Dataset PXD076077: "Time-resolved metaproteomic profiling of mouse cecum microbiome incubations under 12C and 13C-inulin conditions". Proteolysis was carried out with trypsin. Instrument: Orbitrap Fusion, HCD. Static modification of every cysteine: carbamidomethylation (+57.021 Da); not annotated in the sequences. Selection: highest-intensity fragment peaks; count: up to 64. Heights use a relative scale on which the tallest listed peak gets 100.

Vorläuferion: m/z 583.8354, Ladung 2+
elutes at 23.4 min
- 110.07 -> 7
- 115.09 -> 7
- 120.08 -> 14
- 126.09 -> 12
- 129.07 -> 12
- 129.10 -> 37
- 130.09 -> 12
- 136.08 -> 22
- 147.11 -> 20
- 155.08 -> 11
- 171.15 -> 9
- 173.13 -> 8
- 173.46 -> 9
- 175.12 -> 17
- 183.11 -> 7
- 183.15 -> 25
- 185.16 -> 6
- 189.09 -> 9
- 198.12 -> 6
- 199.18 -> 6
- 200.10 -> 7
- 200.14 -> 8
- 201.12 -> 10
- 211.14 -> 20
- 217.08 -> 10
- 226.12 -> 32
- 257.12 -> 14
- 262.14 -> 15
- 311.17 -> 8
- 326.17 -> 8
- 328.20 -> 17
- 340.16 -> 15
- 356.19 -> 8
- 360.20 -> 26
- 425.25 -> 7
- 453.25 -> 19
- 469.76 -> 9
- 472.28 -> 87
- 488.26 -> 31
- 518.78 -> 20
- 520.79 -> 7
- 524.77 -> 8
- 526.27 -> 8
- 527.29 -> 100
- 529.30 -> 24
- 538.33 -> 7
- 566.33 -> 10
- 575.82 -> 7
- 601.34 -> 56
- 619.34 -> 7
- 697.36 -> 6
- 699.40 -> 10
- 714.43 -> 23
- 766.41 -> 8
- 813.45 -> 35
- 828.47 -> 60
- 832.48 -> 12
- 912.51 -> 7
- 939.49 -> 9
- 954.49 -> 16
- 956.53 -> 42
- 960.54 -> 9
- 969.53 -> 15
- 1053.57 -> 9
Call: LPQNIIQGQR
Estimated probability: 99%
Modified residues: none | Chemical formula: C50H87N17O15 | Monoisotopic mass: 1165.6568 Da | Error: -0.4 ppm | Explained intensity: 48% | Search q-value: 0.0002 | Stretches of unproven order: G8-Q9
Peaks accounted for: y9^2+ at 527.29, y7 at 828.47, y5 at 601.34, y8 at 956.53, internal-PQ at 226.12, y4 at 488.26, y3 at 360.20, a2 at 183.15, y6 at 714.43, y9-NH3^2+ at 518.78, b2 at 211.14, b4 at 453.25, y1 at 175.12, internal-PQN at 340.16, b5 at 566.33, y9 at 1053.57, y8-NH3 at 939.49, a5 at 538.33, a4 at 425.25, internal-PQ-CO at 198.12
Further peaks fit a co-eluting peptide: AGAGVNNIPLDK, 2+, precursor 584.82. Ions: b2 at 129.07, y1 at 147.11, b3 at 200.10, b4 at 257.12, y2 at 262.14, b5 at 356.19, y4 at 472.28, b8 at 697.36, y6 at 699.40, y7 at 813.45, y8 at 912.51, y9 at 969.53